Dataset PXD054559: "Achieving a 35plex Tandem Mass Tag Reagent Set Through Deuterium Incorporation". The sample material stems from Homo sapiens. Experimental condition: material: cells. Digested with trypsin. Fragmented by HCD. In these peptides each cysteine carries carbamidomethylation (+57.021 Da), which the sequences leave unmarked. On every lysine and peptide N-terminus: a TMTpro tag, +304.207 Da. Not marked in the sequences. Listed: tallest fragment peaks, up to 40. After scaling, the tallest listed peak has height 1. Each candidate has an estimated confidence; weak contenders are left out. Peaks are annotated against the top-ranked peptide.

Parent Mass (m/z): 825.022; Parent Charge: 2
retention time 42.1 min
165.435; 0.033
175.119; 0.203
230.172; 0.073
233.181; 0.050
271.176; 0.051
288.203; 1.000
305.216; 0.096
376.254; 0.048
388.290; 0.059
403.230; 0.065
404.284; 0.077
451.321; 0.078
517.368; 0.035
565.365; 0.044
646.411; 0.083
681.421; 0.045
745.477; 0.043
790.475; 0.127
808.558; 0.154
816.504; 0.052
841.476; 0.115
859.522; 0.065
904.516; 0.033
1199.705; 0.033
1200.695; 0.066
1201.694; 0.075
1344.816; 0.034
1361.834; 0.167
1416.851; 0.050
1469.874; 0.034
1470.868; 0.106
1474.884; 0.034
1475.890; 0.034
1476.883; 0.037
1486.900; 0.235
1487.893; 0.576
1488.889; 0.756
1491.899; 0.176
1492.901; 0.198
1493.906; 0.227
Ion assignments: 175.12 [y1], 271.18 [y2-NH3], 288.20 [y2], 305.22 [intact tag], 376.25 [b1], 403.23 [y3], 681.42 [b7++], 808.56 [b2], 816.50 [p-NH3++], 841.48 [y7], 1344.82 [b7-NH3], 1361.83 [b7], 1474.88 [b8], 1475.89 [b8 iso1], 1476.88 [b8 iso2]
Call: AKPVLEDLR, 90%
PTMs: only the fixed ones; Chemical formula: C62[13C]14H131N15[15N]4O20; Intensity explained: 39%; Cleavages seen: 5 of 8; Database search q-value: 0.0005; Taxon: Bos taurus; Precursor neutral mass: 1648.029 Da; Residues whose order the peaks leave open: P3-E6